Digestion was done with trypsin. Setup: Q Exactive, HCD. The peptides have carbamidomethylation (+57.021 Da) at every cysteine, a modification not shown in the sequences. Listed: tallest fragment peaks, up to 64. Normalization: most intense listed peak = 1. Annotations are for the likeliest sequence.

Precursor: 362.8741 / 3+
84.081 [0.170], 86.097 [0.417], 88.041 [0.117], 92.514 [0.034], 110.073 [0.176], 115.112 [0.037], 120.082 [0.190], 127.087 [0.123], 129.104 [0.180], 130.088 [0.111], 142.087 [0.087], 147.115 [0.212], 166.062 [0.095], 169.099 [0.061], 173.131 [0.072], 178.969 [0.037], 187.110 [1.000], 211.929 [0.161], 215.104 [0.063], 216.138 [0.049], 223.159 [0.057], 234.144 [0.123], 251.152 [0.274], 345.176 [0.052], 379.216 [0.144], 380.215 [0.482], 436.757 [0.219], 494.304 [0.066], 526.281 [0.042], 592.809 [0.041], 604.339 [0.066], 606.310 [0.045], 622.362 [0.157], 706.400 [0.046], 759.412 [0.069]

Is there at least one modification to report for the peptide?
None to report.

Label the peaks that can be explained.
84.08,immonium K-NH3
86.10,immonium L/I
88.04,a1
110.07,immonium H
120.08,immonium F
129.10,y1-H2O
130.09,y1-NH3
147.12,y1
187.11,a2
215.10,b2
216.14,y2-H2O
223.16,int LH-CO
234.14,y2
251.15,int LH
380.22,y6^2
436.76,y7^2
494.30,y4
526.28,int HQIF
604.34,y5-H2O
622.36,y5
706.40,b6
759.41,y6

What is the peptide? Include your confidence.
DVLHQIFSK
Confidence: 99%

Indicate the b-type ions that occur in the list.
b2 and b6.

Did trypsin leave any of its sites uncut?
It has none.